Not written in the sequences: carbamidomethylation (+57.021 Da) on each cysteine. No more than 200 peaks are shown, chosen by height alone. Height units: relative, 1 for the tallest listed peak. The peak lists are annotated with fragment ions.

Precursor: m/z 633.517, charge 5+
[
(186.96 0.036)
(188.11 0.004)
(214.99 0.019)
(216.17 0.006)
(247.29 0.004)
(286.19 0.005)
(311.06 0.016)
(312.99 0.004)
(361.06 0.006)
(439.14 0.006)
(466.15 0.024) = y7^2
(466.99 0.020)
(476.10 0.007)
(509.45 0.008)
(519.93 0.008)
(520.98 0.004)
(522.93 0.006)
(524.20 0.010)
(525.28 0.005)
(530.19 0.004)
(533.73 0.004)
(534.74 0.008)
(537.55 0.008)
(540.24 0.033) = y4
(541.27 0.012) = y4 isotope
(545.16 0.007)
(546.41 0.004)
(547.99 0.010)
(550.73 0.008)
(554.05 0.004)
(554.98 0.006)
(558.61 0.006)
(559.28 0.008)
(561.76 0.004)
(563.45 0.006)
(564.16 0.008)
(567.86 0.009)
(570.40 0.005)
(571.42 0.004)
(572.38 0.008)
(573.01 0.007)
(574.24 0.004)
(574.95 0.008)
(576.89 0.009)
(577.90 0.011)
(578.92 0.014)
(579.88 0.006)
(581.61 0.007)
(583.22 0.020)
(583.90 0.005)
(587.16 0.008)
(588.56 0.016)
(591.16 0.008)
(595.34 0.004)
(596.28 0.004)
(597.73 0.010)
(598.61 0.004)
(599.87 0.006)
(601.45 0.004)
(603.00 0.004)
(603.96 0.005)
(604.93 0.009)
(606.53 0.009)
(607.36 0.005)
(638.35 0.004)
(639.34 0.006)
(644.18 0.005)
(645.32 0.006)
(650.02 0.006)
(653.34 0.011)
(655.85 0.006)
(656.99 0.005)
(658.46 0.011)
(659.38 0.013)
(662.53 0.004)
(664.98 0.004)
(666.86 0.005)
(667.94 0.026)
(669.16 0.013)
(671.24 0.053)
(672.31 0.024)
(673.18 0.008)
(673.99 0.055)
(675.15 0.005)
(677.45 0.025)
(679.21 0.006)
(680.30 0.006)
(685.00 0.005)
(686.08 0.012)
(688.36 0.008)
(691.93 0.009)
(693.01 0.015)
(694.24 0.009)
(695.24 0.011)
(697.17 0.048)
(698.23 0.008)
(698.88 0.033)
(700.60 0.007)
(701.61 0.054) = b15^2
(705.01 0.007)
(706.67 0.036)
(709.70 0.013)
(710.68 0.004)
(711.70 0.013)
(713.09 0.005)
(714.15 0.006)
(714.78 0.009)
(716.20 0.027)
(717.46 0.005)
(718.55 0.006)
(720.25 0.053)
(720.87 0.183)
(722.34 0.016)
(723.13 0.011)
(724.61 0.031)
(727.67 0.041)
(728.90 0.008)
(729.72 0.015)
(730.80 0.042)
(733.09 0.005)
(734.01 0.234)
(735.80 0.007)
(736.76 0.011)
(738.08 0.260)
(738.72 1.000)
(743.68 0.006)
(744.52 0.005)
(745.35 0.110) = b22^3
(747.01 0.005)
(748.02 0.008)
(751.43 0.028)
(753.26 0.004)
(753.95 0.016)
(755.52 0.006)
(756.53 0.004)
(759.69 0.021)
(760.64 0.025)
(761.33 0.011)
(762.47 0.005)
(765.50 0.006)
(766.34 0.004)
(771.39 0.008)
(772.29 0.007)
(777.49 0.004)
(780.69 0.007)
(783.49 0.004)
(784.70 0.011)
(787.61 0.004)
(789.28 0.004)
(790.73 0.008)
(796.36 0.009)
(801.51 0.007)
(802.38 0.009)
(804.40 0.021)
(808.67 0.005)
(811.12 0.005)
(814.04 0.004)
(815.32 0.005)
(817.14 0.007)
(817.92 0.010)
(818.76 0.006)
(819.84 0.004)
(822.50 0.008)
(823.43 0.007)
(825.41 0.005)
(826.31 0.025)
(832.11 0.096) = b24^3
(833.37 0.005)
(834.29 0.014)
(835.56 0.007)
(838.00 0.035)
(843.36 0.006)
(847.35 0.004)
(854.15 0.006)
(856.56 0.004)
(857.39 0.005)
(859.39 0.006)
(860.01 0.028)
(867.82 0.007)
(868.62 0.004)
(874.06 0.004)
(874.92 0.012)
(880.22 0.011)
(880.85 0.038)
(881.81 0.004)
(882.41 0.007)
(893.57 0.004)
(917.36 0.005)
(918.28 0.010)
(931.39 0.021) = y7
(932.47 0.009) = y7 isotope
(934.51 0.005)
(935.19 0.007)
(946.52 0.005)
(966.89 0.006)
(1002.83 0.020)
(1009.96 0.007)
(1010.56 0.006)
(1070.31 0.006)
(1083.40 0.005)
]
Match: DVASSKTAQSGKAVAKEDRTTTPYMTKYE - almost certain, 99%
Elemental formula: C134H219N37O49S
Calculated monoisotopic mass: 3162.5503 Da
Backbone bonds with an ion: 4 of 28
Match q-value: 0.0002
Residues whose order the peaks leave open: D1-A15, K16-T22, P23-Y24, T26-E29

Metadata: The analysed material came from Schizosaccharomyces pombe OY26. Recorded for this sample: strain: oy26; material: whole cell lysate; extract: in-gel digest with GluC. Enzyme used for proteolysis: Glu-C. MS/MS on LTQ Orbitrap Elite, fragmentation by CID. Fragment tolerance: 0.5 m/z.